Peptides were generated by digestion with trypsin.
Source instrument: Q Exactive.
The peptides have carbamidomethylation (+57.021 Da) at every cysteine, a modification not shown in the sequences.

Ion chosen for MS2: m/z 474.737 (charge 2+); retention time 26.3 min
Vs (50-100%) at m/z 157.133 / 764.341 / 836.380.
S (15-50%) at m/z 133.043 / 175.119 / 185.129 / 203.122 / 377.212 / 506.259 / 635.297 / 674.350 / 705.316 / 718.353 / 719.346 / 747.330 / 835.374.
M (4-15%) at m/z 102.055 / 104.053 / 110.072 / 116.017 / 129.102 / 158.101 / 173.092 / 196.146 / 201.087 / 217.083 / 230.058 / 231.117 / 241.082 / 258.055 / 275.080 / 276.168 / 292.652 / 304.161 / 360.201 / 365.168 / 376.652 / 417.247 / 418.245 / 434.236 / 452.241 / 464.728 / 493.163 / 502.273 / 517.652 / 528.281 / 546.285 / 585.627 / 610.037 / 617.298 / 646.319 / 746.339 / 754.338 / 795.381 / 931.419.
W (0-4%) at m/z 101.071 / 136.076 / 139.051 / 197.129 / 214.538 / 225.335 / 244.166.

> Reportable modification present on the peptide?
Negative.

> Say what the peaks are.
y1 at 175.12, y2 at 276.17, y3 at 377.21, y4 at 506.26, y5 at 635.30, y6 at 764.34, y7 at 835.37, b2 at 185.13, y5-H2O at 617.30, y6-H2O at 746.34, y6-NH3 at 747.33, a2 at 157.13, int AE-CO at 173.09, int AE at 201.09, imm E at 102.06

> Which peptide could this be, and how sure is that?
LAEEETTR (99%)